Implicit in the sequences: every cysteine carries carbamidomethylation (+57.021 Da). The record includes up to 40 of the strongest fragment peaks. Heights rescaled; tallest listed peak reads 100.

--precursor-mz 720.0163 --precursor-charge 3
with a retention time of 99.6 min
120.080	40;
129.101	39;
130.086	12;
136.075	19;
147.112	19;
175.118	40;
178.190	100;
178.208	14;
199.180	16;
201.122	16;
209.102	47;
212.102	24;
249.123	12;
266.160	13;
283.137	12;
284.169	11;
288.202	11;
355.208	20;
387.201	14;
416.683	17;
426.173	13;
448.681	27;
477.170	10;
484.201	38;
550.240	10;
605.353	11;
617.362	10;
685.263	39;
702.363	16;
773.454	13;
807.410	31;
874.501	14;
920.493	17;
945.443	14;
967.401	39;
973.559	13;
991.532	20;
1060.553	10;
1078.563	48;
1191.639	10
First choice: AHVDDM(ox)PNALSALSDLHAHK
Certainty: firm
Mods: oxidation on M6 | Monoisotopic mass: 2157.0273 Da | Intensity explained: 58% | Bonds covered: 13 of 19 | Protein: Hemoglobin subunit alpha (HBA1, P69905) | Protein positions: 72-91 | Peptide ends: one end was not made by the enzyme
Peak labels:
120.080	40 n/a;
129.101	39 y(1)-H2O;
130.086	12 y(1)-NH3;
136.075	19 n/a;
147.112	19 y(1);
175.118	40 n/a;
178.190	100 n/a;
178.208	14 n/a;
199.180	16 n/a;
201.122	16 internal-LS;
209.102	47 b(2);
212.102	24 b(4)++;
249.123	12 n/a;
266.160	13 y(2)-H2O;
283.137	12 internal-PNA;
284.169	11 y(2);
288.202	11 n/a;
355.208	20 y(3);
387.201	14 n/a;
416.683	17 n/a;
426.173	13 n/a;
448.681	27 b(8)++;
477.170	10 n/a;
484.201	38 b(9)++;
550.240	10 n/a;
605.353	11 y(5);
617.362	10 n/a;
685.263	39 b(6);
702.363	16 y(6)-H2O;
773.454	13 n/a;
807.410	31 y(7);
874.501	14 n/a;
920.493	17 y(8);
945.443	14 n/a;
967.401	39 b(9);
973.559	13 n/a;
991.532	20 y(9);
1060.553	10 y(10)-H2O;
1078.563	48 y(10);
1191.639	10 y(11)

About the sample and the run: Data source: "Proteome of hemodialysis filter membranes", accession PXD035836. The sample analysed here came from Homo sapiens. Proteins adsorbed to used hemodialysis filter membranes from end-stage renal disease patients were eluted with a chaotropic buffer and characterised by shotgun proteomics to define a core membrane-bound proteome. The design covers inter-patient variability (one dialyzer per patient, helixone versus standard polysulfone membranes) and intra-patient stability (four dialyzers of one patient over 10 days). The sample: material: hemodialysis membrane eluate; clinical group: end stage renal disease; treatment: hemodialysis; extract: chaotropic buffer elution; method: Orbitrap Fusion Lumos. Enzyme used for proteolysis: trypsin. The technique used to fragment the peptides was HCD.